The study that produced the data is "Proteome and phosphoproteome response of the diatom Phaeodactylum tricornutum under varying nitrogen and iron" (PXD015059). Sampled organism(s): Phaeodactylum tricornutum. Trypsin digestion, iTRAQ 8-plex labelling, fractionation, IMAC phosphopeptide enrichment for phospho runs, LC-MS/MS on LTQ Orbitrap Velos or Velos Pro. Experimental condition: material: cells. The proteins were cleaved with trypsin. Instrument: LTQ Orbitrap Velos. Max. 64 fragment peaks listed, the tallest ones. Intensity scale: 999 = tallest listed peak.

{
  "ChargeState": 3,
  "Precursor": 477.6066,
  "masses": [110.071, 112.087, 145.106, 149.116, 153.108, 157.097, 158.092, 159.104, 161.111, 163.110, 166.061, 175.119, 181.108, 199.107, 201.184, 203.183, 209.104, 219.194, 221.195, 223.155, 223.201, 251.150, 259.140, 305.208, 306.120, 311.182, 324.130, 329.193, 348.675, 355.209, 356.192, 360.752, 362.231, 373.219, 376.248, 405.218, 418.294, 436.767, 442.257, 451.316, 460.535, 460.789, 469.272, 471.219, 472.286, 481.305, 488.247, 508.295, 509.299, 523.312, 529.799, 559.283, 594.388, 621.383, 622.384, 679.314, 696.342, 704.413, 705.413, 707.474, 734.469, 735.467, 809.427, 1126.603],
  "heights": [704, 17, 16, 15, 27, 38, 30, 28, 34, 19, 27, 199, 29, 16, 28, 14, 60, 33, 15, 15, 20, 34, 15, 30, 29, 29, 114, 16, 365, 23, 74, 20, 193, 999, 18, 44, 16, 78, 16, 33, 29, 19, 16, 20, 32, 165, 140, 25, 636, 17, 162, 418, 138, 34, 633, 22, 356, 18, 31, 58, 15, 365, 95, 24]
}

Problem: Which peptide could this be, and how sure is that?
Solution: (+304.21)-GFLLHADPTR
Certainty: confident
Not ruled out: none in contention

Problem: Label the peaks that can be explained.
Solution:
y3: 373.219
H immonium: 110.071
b2: 509.299
b3: 622.384
y5: 559.283
y6 2+: 348.675
b4: 735.467
y6: 696.342
y1: 175.119
b1: 362.231
a2: 481.305
b7 2+: 529.799
y4: 488.247
a3: 594.388
int(HAD): 324.130
y7: 809.427
b5 2+: 436.767
y3-NH3: 356.192
int(HA): 209.104
a4: 707.474
y7 2+: 405.218
int(LH): 251.150
b6 2+: 472.286
y1-NH3: 158.092
int(HA-CO): 181.108
y3-H2O: 355.209
y6-NH3: 679.314
y4-NH3: 471.219
R-NH3 immonium: 112.087
int(PT): 199.107
y2-NH3: 259.140
int(LH-CO): 223.155